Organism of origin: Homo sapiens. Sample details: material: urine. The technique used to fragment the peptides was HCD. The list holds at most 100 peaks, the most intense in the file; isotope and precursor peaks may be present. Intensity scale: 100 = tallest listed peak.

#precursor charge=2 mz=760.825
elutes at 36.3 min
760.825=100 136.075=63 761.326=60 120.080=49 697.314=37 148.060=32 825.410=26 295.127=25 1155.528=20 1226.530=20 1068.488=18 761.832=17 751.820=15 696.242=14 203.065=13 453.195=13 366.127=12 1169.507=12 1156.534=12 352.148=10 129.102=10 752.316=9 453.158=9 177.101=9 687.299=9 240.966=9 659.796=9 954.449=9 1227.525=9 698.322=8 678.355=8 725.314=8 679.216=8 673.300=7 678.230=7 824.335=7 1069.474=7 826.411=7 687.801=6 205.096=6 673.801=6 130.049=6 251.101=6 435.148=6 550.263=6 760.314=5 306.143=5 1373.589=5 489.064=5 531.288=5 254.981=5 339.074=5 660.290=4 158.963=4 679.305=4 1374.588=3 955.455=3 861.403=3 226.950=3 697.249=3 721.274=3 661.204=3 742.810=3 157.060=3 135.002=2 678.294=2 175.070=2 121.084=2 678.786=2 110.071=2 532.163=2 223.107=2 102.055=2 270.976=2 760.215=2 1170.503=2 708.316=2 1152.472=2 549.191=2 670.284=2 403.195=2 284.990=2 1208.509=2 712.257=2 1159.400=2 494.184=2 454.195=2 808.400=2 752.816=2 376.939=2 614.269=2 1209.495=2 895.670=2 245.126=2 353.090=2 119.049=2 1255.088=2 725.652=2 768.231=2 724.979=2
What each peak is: 148.060 -> y(1) +E; 295.127 -> y(2) +F; 352.148 -> y(3) +G; 453.195 -> y(4) +T; 697.314 -> y(6) +PF; 825.410 -> y(7) +K; 954.449 -> y(8) +E; 1068.488 -> y(9) +N; 1155.528 -> y(10) +S; 659.796 -> y(11)(2+) +Y; 203.065 -> b(2) +SD; 366.127 -> b(3) +Y; 453.158 -> b(4) +S; 696.242 -> b(6) +NE; 824.335 -> b(7) +K; 1169.507 -> b(10) +PFT; 1226.530 -> b(11) +G; 1373.589 -> b(12) +F; 687.299 -> b(12)(2+); 130.049 -> y(1)-H2O; 679.305 -> y(6)-H2O; 435.148 -> b(4)-H2O; 549.191 -> b(5)-H2O; 678.230 -> b(6)-H2O; 679.216 -> b(6)-NH3; 1152.472 -> b(10)-NH3; 1208.509 -> b(11)-H2O; 1209.495 -> b(11)-NH3; 678.294 -> b(12)-H2O(2+); 678.786 -> b(12)-NH3(2+); 175.070 -> a(2); 751.820 -> p-H2O(2+); 760.825 -> p(2+); 177.101 -> internal-GF-CO; 205.096 -> internal-GF; 223.107 -> internal-YS-CO; 245.126 -> internal-PF; 251.101 -> internal-YS; 306.143 -> internal-FTG; 403.195 -> internal-PFTG; 494.184 -> internal-YSNE; 550.263 -> internal-PFTGF; 102.055 -> immonium E; 120.080 -> immonium F; 136.075 -> immonium Y; 121.084 -> immonium F+i; 454.195 -> y(4)+i; 687.801 -> b(12)(2+)+i; 697.249 -> b(6)+i; 698.322 -> y(6)+i; 752.316 -> p-H2O(2+)+i; 752.816 -> p-H2O(2+)+2i; 761.326 -> p(2+)+i; 761.832 -> p(2+)+2i; 826.411 -> y(7)+i; 955.455 -> y(8)+i; 1156.534 -> y(10)+i; 1170.503 -> b(10)+i; 1227.525 -> b(11)+i; 1374.588 -> b(12)+i
Shortlist:
#1 SDYSNEKPFTGFE [near certain]
Mods: none
Elemental formula: C68H93N15O25
Theoretical neutral mass: 1519.6467 Da
Share of listed intensity explained: 84%
Protein match: Mannan-binding lectin serine protease 2 (MASP2, O00187)
Protein positions: 119-131
Species: Homo sapiens
Stretches of unproven order: S1-D2, P8-F9